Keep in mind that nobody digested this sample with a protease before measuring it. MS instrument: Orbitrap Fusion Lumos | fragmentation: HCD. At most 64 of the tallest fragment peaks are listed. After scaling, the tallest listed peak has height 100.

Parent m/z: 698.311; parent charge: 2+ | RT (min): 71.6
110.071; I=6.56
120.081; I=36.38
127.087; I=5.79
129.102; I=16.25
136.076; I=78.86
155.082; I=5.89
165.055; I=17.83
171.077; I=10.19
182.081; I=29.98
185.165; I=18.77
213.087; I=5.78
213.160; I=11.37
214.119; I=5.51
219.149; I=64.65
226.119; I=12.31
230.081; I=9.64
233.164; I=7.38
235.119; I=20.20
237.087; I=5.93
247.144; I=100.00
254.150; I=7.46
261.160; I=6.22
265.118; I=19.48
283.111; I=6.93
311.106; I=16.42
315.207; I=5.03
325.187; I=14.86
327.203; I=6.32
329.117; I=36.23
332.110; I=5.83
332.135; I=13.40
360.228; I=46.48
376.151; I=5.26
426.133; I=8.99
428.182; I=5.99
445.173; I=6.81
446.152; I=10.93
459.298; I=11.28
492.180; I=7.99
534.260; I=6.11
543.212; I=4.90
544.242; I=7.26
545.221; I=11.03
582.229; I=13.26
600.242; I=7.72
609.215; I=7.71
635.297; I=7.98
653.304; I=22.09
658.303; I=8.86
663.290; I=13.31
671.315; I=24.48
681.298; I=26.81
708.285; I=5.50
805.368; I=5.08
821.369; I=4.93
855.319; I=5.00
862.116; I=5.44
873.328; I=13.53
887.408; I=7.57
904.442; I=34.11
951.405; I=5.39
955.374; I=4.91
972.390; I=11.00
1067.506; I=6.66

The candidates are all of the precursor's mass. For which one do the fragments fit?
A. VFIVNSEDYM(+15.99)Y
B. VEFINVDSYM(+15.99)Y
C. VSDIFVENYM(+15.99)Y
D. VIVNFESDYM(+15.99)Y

A; VFIVNSEDYM(+15.99)Y. b and y ions matched to peaks: 8 for A, 5 for B, 5 for C and 6 for D.

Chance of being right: 99%
Annotation:
- 182.081: y1
- 329.117: y2
- 492.180: y3
- 247.144: b2
- 360.228: b3
- 459.298: b4
- 904.442: b8
- 1067.506: b9
- 265.118: y2-64
- 311.106: y2-18
- 428.182: y3-64
- 543.212: y4-64
- 873.328: y7-64
- 972.390: y8-64
- 887.408: b8-17
- 219.149: a2
- 185.165: internal IV-28
- 213.160: internal IV
- 214.119: internal VN
- 233.164: internal FI-28
- 261.160: internal FI
- 327.203: internal IVN
- 332.110: internal SED
- 426.133: internal DYM(+15.99)
- 446.152: internal NSED
- 120.081: imm(F)
- 136.076: imm(Y)